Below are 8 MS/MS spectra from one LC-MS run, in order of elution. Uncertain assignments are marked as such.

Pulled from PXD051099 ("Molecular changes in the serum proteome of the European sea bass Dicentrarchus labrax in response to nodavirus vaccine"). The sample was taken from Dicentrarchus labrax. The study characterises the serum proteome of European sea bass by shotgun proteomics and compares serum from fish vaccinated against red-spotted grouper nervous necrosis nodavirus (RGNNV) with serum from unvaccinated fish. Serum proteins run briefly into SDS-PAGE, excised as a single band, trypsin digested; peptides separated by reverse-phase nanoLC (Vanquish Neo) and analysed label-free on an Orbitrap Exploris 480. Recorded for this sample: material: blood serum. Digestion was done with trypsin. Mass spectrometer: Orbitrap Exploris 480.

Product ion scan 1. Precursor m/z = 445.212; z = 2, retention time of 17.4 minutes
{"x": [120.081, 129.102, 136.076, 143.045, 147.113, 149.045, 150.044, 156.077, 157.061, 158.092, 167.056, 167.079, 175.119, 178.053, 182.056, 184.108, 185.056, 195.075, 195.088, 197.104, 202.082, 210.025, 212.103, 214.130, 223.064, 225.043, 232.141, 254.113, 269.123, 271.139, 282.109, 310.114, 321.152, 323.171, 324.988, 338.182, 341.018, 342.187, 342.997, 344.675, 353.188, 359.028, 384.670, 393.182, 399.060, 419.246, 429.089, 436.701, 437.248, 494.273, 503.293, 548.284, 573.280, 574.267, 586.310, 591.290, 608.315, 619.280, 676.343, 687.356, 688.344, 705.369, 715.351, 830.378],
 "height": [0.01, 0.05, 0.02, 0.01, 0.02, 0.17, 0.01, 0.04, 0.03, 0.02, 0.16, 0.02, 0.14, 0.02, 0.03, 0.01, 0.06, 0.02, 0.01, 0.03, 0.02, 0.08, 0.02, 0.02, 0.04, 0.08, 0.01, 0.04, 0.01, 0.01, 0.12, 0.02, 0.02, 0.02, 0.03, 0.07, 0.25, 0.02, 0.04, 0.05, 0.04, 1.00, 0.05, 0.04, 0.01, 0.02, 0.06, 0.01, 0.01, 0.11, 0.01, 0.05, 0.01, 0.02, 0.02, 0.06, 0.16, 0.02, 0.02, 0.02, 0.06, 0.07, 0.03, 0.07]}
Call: SN[-17.0265]PNGVYR, medium, 75%
Fragment ions: Imm-Y (136.076), a2 (157.061), y1-NH3 (158.092), y1 (175.119), b2 (185.056), a3 (254.113), internal-PNG (269.123), internal-NGV (271.139), b3 (282.109), y2-NH3 (321.152), y2 (338.182), y6-NH3++ (344.675), y6++ (353.188), y7-NH3++ (393.182), precursor-NH3++ (436.701), y3 (437.248), y4 (494.273), y5-NH3 (591.290), y5 (608.315), y6-NH3 (688.344), y6 (705.369)

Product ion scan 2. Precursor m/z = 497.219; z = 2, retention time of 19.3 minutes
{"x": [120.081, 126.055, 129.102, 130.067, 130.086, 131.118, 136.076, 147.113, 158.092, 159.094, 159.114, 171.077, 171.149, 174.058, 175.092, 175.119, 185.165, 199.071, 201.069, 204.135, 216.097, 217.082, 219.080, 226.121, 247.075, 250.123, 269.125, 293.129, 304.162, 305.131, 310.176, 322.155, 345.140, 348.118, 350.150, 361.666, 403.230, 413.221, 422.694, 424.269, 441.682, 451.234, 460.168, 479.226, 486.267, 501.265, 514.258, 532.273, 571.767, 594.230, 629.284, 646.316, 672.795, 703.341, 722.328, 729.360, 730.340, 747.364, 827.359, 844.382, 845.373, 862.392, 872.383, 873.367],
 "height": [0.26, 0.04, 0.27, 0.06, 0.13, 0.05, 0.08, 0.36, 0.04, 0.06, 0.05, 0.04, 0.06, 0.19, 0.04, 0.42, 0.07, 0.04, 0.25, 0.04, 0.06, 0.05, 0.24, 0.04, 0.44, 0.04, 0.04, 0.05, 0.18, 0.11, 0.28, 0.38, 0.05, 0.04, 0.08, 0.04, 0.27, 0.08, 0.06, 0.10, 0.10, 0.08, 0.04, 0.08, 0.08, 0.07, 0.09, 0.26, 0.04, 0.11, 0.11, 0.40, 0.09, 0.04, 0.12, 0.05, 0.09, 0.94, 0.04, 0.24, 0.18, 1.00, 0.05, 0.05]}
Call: MDTNEVQ[+0.9840]R, high, 99%
Fragment ions: y1-NH3 (158.092), y1 (175.119), internal-DT-H2O (199.071), internal-TN (216.097), internal-DT (217.082), a2 (219.080), b2 (247.075), y2 (304.162), internal-TNE (345.140), y3 (403.230), y7-H2O++ (422.694), internal-DTNE (460.168), y4-H2O (514.258), y4 (532.273), y5-NH3 (629.284), y5 (646.316), y6-H2O (729.360), y6-NH3 (730.340), y6 (747.364), y7-H2O (844.382), y7 (862.392)

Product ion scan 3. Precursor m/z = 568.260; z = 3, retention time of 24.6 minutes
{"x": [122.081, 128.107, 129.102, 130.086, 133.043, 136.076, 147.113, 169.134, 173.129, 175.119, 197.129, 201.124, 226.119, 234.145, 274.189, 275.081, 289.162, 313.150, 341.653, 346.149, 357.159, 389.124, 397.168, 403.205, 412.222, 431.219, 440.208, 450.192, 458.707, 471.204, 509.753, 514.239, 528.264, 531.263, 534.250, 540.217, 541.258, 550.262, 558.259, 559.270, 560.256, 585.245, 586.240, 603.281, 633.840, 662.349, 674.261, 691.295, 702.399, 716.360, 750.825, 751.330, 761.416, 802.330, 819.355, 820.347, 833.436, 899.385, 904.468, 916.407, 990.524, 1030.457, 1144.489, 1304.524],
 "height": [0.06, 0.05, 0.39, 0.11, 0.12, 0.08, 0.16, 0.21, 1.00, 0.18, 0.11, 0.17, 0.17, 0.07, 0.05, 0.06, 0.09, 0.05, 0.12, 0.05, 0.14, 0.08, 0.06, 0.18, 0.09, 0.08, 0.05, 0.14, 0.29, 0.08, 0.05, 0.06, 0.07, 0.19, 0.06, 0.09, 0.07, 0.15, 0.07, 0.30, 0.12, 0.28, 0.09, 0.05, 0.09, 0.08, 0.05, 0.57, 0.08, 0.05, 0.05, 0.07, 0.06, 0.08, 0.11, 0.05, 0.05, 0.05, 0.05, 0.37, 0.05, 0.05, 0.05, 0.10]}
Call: SIPVC[+57.0215]NNPQC[+57.0215]QNGGR picked at isotope +2, high, 99%
Fragment ions: Imm-C(cam) (133.043), internal-PV-CO (169.134), a2 (173.129), y1 (175.119), internal-PV (197.129), b2 (201.124), internal-PQ (226.119), internal-C[+57.0215]N (275.081), y3 (289.162), y6++ (346.149), internal-PVC[+57.0215] (357.159), internal-C[+57.0215]NN (389.124), y4 (403.205), y8-NH3++ (450.192), y8++ (458.707), internal-PVC[+57.0215]N (471.204), y5-NH3 (514.239), y5 (531.263), internal-PVC[+57.0215]NN (585.245), y6 (691.295), y13++ (750.825), y13++ isotope (751.330), y7-NH3 (802.330), y7 (819.355), y8-NH3 (899.385), y8 (916.407), y9 (1030.457), y10 (1144.489), y11 (1304.524)

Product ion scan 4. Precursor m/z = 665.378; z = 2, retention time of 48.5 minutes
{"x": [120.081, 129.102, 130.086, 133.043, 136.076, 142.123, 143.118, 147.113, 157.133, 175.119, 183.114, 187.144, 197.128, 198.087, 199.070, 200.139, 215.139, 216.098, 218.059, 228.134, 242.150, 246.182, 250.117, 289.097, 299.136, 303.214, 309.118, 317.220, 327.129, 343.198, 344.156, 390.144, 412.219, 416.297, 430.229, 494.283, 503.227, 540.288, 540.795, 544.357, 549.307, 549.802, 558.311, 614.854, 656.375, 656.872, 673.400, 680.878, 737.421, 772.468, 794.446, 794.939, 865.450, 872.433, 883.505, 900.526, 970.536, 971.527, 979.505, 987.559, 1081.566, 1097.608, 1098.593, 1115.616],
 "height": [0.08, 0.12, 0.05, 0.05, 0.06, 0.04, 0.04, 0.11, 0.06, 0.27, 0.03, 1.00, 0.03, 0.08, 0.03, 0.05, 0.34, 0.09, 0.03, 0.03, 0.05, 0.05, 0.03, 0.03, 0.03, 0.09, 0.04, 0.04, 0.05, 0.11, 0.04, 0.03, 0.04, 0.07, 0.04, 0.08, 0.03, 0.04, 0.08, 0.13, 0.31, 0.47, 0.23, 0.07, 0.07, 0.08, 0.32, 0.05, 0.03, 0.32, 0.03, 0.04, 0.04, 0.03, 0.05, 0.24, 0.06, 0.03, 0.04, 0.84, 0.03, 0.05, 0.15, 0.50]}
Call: TLQSQVEQLKR, high, 99%
Fragment ions: y1 (175.119), a2 (187.144), b2-H2O (197.128), internal-QS-H2O (198.087), internal-QV-CO (200.139), b2 (215.139), internal-QS (216.098), internal-QV (228.134), internal-LQ (242.150), y2 (303.214), b3 (343.198), internal-QSQ (344.156), b4-H2O (412.219), y3 (416.297), b4 (430.229), y8++ (494.283), y4 (544.357), y9-H2O++ (549.307), y9-NH3++ (549.802), y9++ (558.311), y10++ (614.854), precursor-H2O++ (656.375), precursor-H2O++ isotope (656.872), y5 (673.400), y6 (772.468), y7-NH3 (883.505), y7 (900.526), y8-NH3 (970.536), y8 (987.559), y9-H2O (1097.608), y9-NH3 (1098.593), y9 (1115.616)

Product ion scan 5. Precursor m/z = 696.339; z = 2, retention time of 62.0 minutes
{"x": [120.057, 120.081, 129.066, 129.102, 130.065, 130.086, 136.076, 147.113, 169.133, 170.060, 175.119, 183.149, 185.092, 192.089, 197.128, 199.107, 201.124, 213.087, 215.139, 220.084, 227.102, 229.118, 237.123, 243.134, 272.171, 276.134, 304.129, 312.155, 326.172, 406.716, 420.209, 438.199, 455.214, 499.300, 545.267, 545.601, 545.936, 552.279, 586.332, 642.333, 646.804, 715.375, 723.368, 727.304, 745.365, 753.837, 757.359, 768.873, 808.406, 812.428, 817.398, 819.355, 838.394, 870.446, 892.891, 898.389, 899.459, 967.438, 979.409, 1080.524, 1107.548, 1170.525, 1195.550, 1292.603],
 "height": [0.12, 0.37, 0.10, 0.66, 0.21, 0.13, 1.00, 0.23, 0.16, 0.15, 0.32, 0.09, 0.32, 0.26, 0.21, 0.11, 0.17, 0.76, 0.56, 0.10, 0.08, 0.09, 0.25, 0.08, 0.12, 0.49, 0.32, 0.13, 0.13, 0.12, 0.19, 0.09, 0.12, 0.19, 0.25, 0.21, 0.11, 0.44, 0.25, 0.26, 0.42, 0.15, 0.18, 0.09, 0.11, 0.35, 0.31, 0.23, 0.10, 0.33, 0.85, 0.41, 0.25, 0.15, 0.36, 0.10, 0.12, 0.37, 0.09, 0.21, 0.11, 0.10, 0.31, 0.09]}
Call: VPDIEN[+0.9840]GFVTGDK, high, 99%
Fragment ions: Imm-F (120.081), y1-H2O (129.102), y1-NH3 (130.086), y1 (147.113), a2 (169.133), b2 (197.128), b3 (312.155), internal-PDI (326.172), y4 (420.209), internal-PDIE (455.214), y12++ (646.804), y7 (723.368), y8 (838.394), y9 (967.438), y10 (1080.524), y11 (1195.550), y12 (1292.603)

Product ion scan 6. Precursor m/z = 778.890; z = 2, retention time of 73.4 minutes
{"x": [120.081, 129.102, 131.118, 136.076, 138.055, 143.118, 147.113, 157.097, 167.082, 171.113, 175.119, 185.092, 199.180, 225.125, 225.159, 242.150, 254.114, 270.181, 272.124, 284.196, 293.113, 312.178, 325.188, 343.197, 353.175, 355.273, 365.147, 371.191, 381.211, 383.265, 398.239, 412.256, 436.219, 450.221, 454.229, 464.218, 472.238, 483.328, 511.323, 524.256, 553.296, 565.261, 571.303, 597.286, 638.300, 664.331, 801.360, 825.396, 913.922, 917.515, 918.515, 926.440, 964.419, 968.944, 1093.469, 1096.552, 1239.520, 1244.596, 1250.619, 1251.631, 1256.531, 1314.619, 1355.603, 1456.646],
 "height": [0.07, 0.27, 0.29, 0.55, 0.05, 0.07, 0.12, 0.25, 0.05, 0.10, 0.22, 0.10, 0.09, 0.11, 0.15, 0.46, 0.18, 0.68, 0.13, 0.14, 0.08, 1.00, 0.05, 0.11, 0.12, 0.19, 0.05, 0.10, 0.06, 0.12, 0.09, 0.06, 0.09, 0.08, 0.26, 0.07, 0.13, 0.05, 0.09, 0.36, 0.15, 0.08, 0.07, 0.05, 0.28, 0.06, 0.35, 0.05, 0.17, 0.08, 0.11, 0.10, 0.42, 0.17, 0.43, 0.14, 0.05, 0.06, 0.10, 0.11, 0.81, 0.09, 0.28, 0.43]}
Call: LQAM[+15.9949]GLTDLFSSEK picked at isotope +1, fairly high, 85%
Fragment ions: Imm-F (120.081), y1-H2O (129.102), y1 (147.113), b2-NH3 (225.125), b2 (242.150), y4 (450.221), y5 (597.286), y7 (825.396), y8 (926.440), y10 (1096.552), y12-CH4SO (1250.619), y12-CH4SO isotope (1251.631), y12 (1314.619)

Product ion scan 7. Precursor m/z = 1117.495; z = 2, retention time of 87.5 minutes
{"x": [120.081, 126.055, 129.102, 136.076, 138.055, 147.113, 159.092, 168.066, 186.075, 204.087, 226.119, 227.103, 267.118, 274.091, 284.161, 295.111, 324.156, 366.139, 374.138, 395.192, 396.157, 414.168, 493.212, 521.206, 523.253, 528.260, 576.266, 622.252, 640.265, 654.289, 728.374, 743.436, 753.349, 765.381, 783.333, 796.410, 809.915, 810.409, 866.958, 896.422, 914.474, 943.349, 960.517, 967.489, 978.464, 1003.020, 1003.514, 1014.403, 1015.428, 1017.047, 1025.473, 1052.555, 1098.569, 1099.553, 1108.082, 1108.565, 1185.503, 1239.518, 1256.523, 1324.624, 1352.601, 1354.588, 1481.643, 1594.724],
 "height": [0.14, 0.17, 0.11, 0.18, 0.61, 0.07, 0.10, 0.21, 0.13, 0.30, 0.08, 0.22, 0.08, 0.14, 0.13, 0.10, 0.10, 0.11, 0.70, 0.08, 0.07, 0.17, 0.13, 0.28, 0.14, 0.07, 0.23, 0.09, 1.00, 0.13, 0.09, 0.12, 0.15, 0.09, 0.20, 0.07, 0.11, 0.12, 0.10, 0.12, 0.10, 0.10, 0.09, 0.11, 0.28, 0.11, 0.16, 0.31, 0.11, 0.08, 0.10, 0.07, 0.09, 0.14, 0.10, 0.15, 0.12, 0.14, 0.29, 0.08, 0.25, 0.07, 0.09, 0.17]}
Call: LEPPEAQMEC[+57.0215]APGALPEM[+15.9949]FT, fairly high, 90%
Fragment ions: Imm-F (120.081), internal-APG (226.119), internal-EPP (324.156), internal-PEM[+15.9949] (374.138), internal-PPEA (395.192), y3-H2O (396.157), y3 (414.168), internal-PEM[+15.9949]F (521.206), internal-PPEAQ (523.253), y5-CH4SO (576.266), y5-H2O (622.252), y5 (640.265), internal-PPEAQM (654.289), y6 (753.349), b7 (765.381), b8 (896.422), y9 (978.464), b9 (1025.473), b10 (1185.503), b11-NH3 (1239.518), b11 (1256.523), b14 (1481.643), b15 (1594.724)

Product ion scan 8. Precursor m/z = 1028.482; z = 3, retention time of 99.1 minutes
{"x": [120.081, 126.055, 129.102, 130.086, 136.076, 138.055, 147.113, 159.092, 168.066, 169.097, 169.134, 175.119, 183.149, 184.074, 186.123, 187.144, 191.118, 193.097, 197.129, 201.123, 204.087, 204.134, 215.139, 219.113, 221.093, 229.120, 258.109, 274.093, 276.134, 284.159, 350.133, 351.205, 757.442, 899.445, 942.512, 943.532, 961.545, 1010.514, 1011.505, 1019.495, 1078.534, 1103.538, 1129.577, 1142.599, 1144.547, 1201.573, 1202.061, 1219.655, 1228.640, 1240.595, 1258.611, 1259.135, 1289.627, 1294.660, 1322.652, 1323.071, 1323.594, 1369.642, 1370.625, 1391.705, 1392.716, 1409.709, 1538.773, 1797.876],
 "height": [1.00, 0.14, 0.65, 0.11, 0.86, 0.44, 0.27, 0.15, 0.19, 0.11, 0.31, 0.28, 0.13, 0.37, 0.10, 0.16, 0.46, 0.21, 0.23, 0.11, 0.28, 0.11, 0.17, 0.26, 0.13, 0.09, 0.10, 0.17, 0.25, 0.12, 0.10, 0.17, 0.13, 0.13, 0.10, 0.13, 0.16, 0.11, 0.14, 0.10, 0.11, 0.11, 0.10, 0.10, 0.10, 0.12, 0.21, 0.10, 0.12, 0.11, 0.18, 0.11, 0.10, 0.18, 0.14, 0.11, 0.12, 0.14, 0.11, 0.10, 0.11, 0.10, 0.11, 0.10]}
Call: AFGYEIDMMEVGMEGKGFEPTVEALFGK picked at isotope +1, fairly high, 90%
Fragment ions: Imm-F (120.081), y1-H2O (129.102), y1-NH3 (130.086), Imm-Y (136.076), y1 (147.113), y2-H2O (186.123), a2 (191.118), y2 (204.134), b2 (219.113), b3 (276.134), internal-GYE (350.133), y3 (351.205), y9-H2O (943.532), y9 (961.545), y20++ (1078.534), y22++ (1201.573), y11-H2O (1219.655), y12 (1294.660)